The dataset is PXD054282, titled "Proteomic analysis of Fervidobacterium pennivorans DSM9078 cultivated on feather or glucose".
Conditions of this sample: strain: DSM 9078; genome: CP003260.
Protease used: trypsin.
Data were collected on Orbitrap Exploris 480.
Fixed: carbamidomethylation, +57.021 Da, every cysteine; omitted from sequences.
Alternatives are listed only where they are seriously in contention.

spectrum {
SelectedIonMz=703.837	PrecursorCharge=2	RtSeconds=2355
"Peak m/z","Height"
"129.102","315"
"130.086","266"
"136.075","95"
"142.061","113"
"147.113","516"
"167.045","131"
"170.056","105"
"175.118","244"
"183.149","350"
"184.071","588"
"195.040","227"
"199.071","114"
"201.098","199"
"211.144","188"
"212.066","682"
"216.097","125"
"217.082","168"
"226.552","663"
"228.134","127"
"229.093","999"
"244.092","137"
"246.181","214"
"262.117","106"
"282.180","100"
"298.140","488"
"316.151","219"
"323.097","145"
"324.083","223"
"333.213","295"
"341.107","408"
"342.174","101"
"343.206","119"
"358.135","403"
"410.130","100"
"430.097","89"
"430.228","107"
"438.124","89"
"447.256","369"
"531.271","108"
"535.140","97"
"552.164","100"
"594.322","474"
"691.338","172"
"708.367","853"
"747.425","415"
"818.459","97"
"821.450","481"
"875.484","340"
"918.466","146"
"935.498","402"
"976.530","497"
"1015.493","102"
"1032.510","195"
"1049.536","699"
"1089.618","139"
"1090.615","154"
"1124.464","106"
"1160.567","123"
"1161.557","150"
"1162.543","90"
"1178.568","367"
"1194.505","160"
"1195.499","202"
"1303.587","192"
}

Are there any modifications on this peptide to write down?
No, none to report.

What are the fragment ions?
229.09 -> b(2); 708.37 -> y(6); 1049.54 -> y(9); 212.07 -> b(2)-NH3; 147.11 -> y(1); 821.45 -> y(7); 594.32 -> y(5); 341.11 -> b(3)-NH3; 358.14 -> b(3); 935.50 -> y(8); 447.26 -> y(4); 1178.57 -> y(10); 129.10 -> y(1)-H2O; 333.21 -> y(3); 130.09 -> y(1)-NH3; 246.18 -> y(2); 201.10 -> a(2); 1032.51 -> y(9)-NH3; 691.34 -> y(6)-NH3; 1161.56 -> y(10)-NH3; 918.47 -> y(8)-NH3; 244.09 -> internal-NE; 228.13 -> internal-NL; 216.10 -> internal-NE-CO; 1160.57 -> y(10)-H2O; 430.23 -> y(4)-NH3; 262.12 -> internal-NF; 342.17 -> internal-NNL

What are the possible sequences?
NNENNLNFNSVK - very strong